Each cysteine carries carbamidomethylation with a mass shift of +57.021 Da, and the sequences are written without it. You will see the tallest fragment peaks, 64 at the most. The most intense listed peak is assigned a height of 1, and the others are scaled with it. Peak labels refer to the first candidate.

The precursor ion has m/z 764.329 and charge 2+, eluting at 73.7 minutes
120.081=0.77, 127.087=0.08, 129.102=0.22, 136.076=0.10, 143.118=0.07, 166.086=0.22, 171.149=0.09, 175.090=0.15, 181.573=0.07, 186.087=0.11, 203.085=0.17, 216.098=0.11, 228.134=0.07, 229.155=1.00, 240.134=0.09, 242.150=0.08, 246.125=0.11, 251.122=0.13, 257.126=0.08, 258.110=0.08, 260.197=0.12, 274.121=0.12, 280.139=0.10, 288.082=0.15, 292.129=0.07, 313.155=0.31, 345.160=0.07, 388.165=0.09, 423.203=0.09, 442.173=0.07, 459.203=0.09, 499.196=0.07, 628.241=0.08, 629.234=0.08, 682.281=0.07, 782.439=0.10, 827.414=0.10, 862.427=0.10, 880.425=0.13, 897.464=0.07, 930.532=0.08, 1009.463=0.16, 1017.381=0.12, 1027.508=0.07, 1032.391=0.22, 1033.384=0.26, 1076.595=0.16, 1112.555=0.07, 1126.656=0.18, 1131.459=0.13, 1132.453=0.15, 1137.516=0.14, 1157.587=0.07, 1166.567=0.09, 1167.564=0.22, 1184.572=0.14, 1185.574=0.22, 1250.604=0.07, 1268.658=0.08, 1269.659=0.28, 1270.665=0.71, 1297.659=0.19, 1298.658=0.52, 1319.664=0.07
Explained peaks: 166.086 y1+; 313.155 y2+; 203.085 b2+; 274.121 b3+; 388.165 b4+; 459.203 b5+; 423.203 y3-H2O+; 682.281 y6-NH3+; 442.173 b5-NH3+; 499.196 b6-NH3+; 175.090 a2+; 246.125 a3+; 257.126 int(ANA); 120.081 immonium F
Interpretation: AMANAGPDTNGSQFF, probability 0.90
Mods: none; Formula: C65H94N18O23S; Calculated monoisotopic mass: 1526.6460 Da; Share of listed intensity explained: 23%; Cleavages seen: 6 of 14; Protein: Peptidyl-prolyl cis-trans isomerase-like 1 (PPIL1, Q9Y3C6); Location: 99-113; Precursor neutral mass: 1526.643 Da

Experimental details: Origin (species): Homo sapiens. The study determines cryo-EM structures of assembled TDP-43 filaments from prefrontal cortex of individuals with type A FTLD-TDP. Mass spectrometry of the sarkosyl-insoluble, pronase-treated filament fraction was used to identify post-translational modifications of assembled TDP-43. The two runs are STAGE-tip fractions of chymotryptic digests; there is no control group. Digestion was done with chymotrypsin. Acquisition: HCD on Orbitrap Eclipse.